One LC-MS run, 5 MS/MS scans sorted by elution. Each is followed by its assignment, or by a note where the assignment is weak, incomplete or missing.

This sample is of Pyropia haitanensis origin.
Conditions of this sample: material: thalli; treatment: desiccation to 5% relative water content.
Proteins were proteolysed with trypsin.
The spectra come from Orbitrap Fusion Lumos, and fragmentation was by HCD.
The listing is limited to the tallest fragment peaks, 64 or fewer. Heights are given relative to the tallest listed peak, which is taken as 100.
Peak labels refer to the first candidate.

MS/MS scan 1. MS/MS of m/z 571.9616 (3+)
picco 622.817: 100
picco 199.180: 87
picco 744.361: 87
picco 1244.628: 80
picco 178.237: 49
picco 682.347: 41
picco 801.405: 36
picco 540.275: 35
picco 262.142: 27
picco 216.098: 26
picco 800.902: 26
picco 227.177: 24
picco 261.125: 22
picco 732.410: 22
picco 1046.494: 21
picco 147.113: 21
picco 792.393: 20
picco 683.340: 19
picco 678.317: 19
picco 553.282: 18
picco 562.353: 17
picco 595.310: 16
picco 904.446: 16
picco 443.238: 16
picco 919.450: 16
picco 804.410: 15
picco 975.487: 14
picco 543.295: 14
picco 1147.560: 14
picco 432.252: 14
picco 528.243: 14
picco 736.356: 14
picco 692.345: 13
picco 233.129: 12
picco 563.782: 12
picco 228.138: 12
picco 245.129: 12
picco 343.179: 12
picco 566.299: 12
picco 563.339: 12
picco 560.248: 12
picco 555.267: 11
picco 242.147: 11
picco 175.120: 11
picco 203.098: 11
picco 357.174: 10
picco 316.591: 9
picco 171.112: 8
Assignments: nothing assigned
Putative IDs: unidentified

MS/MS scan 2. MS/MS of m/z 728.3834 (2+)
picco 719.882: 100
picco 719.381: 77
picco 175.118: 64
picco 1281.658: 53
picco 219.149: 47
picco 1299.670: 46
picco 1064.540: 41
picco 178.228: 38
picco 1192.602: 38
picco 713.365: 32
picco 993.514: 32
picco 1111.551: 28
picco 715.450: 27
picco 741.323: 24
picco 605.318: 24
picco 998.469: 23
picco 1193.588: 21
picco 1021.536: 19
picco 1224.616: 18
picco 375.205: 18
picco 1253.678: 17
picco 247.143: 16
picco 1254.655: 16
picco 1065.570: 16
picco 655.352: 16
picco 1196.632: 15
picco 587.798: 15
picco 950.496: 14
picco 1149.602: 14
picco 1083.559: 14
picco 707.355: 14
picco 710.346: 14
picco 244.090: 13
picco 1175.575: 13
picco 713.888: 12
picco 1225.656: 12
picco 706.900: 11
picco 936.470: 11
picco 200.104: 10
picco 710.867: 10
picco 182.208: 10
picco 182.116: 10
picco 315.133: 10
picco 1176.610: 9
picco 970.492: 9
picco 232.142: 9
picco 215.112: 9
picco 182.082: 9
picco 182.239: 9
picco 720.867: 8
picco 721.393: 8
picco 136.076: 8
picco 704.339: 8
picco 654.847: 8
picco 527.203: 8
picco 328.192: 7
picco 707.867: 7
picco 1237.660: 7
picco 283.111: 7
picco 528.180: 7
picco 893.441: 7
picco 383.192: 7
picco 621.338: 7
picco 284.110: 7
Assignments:
175.118 y1 +R
232.142 y2 +G
715.450 y7
605.318 y12²⁺
654.847 y13²⁺ +V
247.143 b2 +FV
375.205 b3 +Q
741.323 b7
998.469 b10 +VSA
1111.551 b11 +L
1224.616 b12 +L
1281.658 b13 +G
215.112 y2-NH3
328.192 y3-NH3
936.470 y9-NH3
993.514 y10-NH3
1064.540 y11-NH3
1192.602 y12-NH3
219.149 a2
1196.632 a12
719.381 parent-H2O²⁺
719.882 parent-NH3²⁺
200.104 internal QA
Putative IDs: {"FVQAGSEVSALLGR with a sodium ion in place of a proton (+21.982 Da); the site is not settled": "fairly high"}

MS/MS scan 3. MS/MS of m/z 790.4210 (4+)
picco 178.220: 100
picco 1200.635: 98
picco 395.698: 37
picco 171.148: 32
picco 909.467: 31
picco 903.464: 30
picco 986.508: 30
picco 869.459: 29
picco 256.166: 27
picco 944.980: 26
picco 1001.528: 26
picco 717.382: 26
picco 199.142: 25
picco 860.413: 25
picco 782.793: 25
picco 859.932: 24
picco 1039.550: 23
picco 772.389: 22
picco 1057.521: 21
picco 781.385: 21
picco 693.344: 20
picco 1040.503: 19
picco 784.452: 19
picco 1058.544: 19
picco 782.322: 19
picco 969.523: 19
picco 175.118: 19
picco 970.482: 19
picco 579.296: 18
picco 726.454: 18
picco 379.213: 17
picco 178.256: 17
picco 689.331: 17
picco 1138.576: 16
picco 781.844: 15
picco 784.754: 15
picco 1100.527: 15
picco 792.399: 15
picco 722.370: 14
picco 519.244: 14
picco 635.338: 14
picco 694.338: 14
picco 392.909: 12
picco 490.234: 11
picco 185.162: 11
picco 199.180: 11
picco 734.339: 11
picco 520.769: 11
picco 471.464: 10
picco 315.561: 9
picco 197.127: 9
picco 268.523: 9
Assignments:
175.118 y1 +R
379.213 y3 +GF
579.296 y5 +AE
693.344 y6 +N
395.698 y7²⁺ +P
903.464 y8 +I
1200.635 y11 +PTV
859.932 y16²⁺
909.467 y17²⁺ +V
944.980 y18²⁺ +A
1001.528 y19²⁺ +I
199.142 b2 +VV
256.166 b3 +G
490.234 y4-H2O
772.389 y7-H2O
969.523 y19-CH4SO²⁺
1039.550 b11-H2O
171.148 a2
Putative IDs: {"VVGIDLGTTNSVIAVM(+15.99)EGGKPTVIPNAEGFR selected as M+1": "fairly high"}

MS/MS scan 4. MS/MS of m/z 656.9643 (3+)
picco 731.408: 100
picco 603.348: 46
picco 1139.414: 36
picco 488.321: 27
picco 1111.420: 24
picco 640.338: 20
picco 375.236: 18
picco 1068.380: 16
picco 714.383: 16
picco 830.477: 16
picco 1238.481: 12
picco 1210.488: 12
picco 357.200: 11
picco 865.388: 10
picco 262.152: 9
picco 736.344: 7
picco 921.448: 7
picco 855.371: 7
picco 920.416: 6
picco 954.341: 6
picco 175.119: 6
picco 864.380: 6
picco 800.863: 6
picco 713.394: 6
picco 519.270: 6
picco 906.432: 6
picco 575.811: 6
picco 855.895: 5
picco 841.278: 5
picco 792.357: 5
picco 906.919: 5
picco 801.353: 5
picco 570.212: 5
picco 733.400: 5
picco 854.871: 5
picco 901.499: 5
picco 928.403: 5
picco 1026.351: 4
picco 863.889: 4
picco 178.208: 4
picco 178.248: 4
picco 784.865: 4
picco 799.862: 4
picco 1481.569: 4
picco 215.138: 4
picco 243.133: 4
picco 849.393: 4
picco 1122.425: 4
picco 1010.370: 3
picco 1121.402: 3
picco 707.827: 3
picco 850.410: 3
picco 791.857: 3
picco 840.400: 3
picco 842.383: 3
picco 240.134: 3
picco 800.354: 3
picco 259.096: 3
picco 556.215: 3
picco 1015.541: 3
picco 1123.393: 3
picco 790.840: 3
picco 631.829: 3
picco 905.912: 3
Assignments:
175.119 y1 +R
375.236 y3 +VT
488.321 y4 +L
830.477 y8
920.416 y19²⁺
1068.380 b11
1139.414 b12 +A
1481.569 b16
1121.402 b12-H2O
1111.420 a12
240.134 internal AAP
Putative IDs: {"EDEEGSEGAAAAAPSSLVTR, carrying a sodium ion in place of a proton (+21.982 Da) at an undetermined site": "low"}

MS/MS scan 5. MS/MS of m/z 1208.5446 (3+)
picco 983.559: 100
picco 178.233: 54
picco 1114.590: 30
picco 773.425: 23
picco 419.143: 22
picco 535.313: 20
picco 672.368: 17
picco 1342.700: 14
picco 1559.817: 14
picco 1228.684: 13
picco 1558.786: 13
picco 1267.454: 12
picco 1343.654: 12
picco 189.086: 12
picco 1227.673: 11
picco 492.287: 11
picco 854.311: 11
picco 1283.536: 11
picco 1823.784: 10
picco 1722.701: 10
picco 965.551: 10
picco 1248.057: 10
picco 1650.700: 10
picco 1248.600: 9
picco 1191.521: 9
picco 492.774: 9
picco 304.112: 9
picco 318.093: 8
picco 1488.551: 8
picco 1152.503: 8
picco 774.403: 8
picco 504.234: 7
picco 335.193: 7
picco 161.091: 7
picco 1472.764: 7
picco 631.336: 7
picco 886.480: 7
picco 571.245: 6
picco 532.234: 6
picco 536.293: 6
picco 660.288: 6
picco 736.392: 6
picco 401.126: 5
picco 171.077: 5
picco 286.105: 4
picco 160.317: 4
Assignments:
335.193 y3 +STK
535.313 y5 +SL
672.368 y6 +H
773.425 y7 +T
983.559 y9 +PL
492.287 y9²⁺
1114.590 y10 +M
1227.673 y11 +L
1342.700 y12 +D
736.392 y13²⁺ +E
1558.786 y14 +S
189.086 b2 +TS
304.112 b3 +D
419.143 b4 +D
532.234 b5 +L
660.288 b7 +GA
854.311 b9 +GD(+21.98)
1152.503 b12 +QGI
1283.536 b13 +M
1650.700 b16 +FGY
965.551 y9-H2O
171.077 b2-H2O
286.105 b3-H2O
401.126 b4-H2O
571.245 b6-H2O
161.091 a2
504.234 a5
318.093 internal SDD
1228.684 y11+i
Putative IDs: {"TSDDLGAGDQGIMFGYATNESEDLMPLTHSLSTK with a sodium ion in place of a proton (+21.982 Da); the site is not settled": "fairly high"}